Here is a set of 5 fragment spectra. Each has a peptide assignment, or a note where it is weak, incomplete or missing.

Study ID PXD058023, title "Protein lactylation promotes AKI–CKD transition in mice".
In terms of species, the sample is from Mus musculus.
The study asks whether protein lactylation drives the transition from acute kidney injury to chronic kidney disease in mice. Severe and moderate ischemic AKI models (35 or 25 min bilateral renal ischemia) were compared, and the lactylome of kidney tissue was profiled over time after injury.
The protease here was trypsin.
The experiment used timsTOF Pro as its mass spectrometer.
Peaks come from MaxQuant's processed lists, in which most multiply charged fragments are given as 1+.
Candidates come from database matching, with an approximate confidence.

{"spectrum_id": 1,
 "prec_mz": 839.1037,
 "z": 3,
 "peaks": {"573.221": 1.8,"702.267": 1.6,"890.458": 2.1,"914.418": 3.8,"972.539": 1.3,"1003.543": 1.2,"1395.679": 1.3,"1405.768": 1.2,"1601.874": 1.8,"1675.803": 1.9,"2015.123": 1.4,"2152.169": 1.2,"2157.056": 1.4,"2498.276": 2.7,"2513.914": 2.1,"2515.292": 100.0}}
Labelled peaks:
890.458,y7
1003.543,y8
1601.874,y14
573.221,b5
702.267,b6
914.418,b8
1395.679,b13-H2O
2515.292,precursor
Best hit: GC[Carbamidomethyl]FHAEIVPVTTTVLNDKGDK[hydroxyisobutyryl]K
How sure: 20%
Close rivals: GC[Carbamidomethyl]FHAEIVPVTTTVLNDK[hydroxyisobutyryl]GDKK (20%)
The doubt is over which residue is modified.

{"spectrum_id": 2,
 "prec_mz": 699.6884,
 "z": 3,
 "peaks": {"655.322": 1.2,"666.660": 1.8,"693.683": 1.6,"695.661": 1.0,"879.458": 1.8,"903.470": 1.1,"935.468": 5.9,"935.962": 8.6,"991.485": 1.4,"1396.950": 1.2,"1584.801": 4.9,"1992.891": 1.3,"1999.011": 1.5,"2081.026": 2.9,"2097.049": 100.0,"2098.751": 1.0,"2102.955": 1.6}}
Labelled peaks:
1584.801,y11
935.468,y14^2
903.470,y14-CH4SO^2
693.683,precursor-H2O^3
2097.049,precursor
935.962,y14^2 M+1
Best hit: VQDAVQQHQQK[hydroxyisobutyryl]M[Oxidation]QWLK
How sure: 30%
Close rivals: VQDAVQQHQQKM[Oxidation]QWLK[hydroxyisobutyryl] (5%)
The doubt is over which residue is modified.

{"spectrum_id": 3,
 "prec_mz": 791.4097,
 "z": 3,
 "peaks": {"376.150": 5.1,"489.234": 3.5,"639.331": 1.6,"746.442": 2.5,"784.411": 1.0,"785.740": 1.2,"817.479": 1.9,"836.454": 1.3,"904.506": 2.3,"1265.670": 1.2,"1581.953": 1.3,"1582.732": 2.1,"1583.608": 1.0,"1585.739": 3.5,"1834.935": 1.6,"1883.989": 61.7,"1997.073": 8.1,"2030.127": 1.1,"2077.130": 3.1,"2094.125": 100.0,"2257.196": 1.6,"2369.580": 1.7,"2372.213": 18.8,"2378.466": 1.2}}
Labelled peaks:
746.442,y6
817.479,y7
904.506,y8
1265.670,y11
836.454,y15^2
1883.989,y17
1997.073,y18
2094.125,y19
2257.196,y20
376.150,b3
489.234,b4
2030.127,y19-CH4SO
785.740,precursor-NH3^3
2372.213,precursor
Best hit: DYPLPDVAHVTM[Oxidation]LSASQK[Lactyl]ALK
How sure: 35%

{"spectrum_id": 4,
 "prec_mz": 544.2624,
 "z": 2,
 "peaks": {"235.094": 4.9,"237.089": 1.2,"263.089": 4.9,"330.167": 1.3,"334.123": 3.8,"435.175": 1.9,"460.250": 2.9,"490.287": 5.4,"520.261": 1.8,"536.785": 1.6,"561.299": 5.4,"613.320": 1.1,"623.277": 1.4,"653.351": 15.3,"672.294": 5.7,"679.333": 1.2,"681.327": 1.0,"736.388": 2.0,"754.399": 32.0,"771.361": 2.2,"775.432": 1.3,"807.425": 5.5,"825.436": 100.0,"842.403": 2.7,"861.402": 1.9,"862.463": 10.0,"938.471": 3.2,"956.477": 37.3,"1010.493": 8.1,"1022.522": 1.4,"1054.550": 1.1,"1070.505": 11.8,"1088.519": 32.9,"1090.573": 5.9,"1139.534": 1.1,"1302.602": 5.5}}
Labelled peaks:
490.287,y3
653.351,y4
754.399,y5
825.436,y6
956.477,y7
263.089,b2
334.123,b3
435.175,b4
736.388,y5-H2O
807.425,y6-H2O
938.471,y7-H2O
235.094,a2
Best hit: MMATYK[hydroxyisobutyryl]EK
How sure: 85%
Mods: hydroxyisobutyrylation on K6

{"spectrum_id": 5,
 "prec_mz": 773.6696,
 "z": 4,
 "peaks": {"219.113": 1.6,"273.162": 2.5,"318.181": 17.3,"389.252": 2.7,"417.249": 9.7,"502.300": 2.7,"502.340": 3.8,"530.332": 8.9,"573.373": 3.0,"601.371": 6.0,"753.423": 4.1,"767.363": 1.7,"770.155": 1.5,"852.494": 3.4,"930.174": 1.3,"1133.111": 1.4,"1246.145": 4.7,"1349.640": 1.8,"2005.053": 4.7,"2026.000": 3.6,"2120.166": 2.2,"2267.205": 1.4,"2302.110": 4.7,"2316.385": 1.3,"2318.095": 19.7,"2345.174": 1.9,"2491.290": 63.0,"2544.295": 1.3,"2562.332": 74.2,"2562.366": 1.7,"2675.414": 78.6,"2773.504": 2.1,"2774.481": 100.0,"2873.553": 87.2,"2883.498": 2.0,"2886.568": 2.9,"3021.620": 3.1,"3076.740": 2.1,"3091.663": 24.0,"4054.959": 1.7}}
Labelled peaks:
753.423,y6
852.494,y7
2005.053,y16
1133.111,y18^2
2491.290,y20
1246.145,y20^2
2562.332,y21
2675.414,y22
2774.481,y23
2873.553,y24
219.113,b2
318.181,b3
417.249,b4
530.332,b5
601.371,b6
2562.366,b22-H2O
389.252,a4
502.340,a5
573.373,a6
3091.663,precursor
Best hit: AFVVLAPEFLSHDRDQLTK[Lactyl]VLQEHVK
How sure: 35%